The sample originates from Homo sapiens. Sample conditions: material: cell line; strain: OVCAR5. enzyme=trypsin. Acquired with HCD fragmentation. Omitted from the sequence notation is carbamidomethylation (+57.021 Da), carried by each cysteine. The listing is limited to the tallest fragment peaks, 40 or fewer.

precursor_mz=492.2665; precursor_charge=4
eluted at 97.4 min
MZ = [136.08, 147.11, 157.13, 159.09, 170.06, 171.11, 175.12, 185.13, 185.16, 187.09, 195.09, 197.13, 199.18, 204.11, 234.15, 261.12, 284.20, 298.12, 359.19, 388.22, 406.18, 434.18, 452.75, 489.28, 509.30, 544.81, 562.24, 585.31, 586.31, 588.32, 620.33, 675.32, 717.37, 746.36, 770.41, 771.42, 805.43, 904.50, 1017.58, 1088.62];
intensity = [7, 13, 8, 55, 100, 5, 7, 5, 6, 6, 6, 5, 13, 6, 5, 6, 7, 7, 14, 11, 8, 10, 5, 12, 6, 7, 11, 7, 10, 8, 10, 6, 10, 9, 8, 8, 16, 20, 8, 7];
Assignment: WQQGHQLAIVNRFPGSK - 90%
Modified residues: none; Formula: C89H136N28O23; Monoisotopic mass: 1965.0333 Da; Bond coverage: 7 of 16; Neutral mass: 1965.037 Da
Matched peaks:
147.11  y1
159.09  Imm-W
234.15  y2
284.20  internal AIV
298.12  b2-NH3
388.22  y4
452.75  y8^2+
509.30  y9^2+
544.81  y10^2+
805.43  y7
904.50  y8
1017.58  y9
1088.62  y10